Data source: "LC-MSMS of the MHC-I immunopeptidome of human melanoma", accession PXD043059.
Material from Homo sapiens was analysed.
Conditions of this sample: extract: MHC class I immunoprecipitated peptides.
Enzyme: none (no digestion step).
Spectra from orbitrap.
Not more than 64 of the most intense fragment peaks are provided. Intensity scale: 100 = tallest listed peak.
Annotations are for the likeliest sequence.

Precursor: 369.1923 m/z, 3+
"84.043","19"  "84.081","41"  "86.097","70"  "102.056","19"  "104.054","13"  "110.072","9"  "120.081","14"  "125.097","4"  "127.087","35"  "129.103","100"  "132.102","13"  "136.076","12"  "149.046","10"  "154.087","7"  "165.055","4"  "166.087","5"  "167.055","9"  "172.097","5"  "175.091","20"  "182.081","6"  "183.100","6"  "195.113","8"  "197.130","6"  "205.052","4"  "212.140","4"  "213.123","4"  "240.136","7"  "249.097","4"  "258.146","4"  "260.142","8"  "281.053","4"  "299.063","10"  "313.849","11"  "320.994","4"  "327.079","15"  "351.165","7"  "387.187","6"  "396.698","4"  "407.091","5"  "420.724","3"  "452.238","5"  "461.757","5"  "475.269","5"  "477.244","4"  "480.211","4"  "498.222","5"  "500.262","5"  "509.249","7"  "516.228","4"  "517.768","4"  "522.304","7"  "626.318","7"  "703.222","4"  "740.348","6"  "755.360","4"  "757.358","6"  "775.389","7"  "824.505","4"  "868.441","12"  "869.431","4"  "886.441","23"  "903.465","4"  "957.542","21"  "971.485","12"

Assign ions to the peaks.
132.10 (y1 +L), 775.39 (y6), 903.47 (y7 +K), 452.24 (y7 2+), 517.77 (y8 2+ +M), 500.26 (y4-NH3), 757.36 (y6-H2O), 886.44 (y7-NH3), 509.25 (y8-NH3 2+), 175.09 (a2), 387.19 (int KEE), 516.23 (int EEKE), 84.08 (immonium K-NH3), 86.10 (immonium L/I), 102.06 (immonium E), 104.05 (immonium M)

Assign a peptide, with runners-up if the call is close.
AMKEEKEQL
Confidence: very likely, 85%

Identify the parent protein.
Structural maintenance of chromosomes protein 3 (SMC3, Q9UQE7), residues 283 to 291.

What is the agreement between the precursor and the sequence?
The m/z should be 369.1901 in theory, so the error is +5.9 ppm.

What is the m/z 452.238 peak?
The peak at m/z 452.238 is y7 2+: the last 7 residues (KEEKEQL), charge 2+.

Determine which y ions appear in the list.
y1, y6, y7 and y8.